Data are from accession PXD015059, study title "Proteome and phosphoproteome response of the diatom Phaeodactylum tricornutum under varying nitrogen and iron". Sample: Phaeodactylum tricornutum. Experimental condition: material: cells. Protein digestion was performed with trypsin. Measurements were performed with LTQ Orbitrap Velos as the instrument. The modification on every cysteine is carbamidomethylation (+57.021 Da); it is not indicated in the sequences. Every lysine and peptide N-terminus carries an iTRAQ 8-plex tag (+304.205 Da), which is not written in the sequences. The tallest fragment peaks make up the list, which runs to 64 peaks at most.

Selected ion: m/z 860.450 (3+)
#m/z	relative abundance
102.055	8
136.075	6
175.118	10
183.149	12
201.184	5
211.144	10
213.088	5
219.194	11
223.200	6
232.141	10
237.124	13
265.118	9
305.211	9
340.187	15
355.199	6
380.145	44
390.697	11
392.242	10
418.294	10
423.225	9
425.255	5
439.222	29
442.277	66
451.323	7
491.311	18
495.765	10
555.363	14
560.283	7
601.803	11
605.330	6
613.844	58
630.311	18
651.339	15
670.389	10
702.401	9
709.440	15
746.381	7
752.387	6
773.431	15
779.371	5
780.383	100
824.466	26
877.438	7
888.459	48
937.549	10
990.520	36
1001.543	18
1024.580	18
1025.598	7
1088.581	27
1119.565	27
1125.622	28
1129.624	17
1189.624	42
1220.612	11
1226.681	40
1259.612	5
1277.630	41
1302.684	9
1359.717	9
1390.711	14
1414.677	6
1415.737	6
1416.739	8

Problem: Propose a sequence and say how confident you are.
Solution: SVCEPLQ[Deamidated]TGITSIDAM[Oxidation]IPIGR - 0.99

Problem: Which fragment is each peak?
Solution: 102.06 Imm-E, 175.12 y1, 183.15 int. PL-CO, 211.14 int. PL, 232.14 y2, 305.21 cleaved tag, 340.19 int. EPL, 392.24 b1, 425.26 y4-NH3, 442.28 y4, 491.31 b2, 555.36 y5, 651.34 b3, 702.40 y6, 752.39 a4, 773.43 y7, 780.38 b4, 824.47 y8-CH4SO, 877.44 b5, 888.46 y8, 937.55 y9-CH4SO, 990.52 b6, 1001.54 y9, 1024.58 y10-CH4SO, 1088.58 y10, 1119.57 b7, 1125.62 y11-CH4SO, 1189.62 y11, 1220.61 b8, 1259.61 b9-H2O, 1277.63 b9, 1359.72 y13, 1390.71 b10